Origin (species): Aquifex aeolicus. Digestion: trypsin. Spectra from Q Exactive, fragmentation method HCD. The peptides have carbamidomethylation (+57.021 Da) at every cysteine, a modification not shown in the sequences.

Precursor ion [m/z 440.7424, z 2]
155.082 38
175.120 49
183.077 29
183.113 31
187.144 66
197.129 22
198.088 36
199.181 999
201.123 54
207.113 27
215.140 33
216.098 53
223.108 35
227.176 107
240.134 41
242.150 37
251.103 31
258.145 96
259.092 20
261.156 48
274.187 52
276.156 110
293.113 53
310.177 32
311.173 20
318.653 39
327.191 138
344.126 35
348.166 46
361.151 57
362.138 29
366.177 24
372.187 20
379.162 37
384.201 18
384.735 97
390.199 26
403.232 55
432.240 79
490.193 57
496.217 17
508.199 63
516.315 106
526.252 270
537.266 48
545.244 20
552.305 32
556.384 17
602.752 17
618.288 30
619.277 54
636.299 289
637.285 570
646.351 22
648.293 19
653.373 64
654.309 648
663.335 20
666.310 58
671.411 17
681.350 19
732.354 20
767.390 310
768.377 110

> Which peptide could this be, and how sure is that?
{"LIQSYEK": "confident, 98%"}

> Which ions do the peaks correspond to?
198.088 -> QS-18 internal; 199.181 -> a2; 216.098 -> QS internal; 223.108 -> SY-28 internal; 227.176 -> b2; 242.150 -> IQ internal; 251.103 -> SY internal; 258.145 -> y2-18; 276.156 -> y2; 293.113 -> YE internal; 318.653 -> y5-18(2+); 361.151 -> QSY-18 internal; 379.162 -> QSY internal; 384.201 -> y6(2+); 526.252 -> y4; 636.299 -> y5-18; 637.285 -> y5-17; 654.309 -> y5; 767.390 -> y6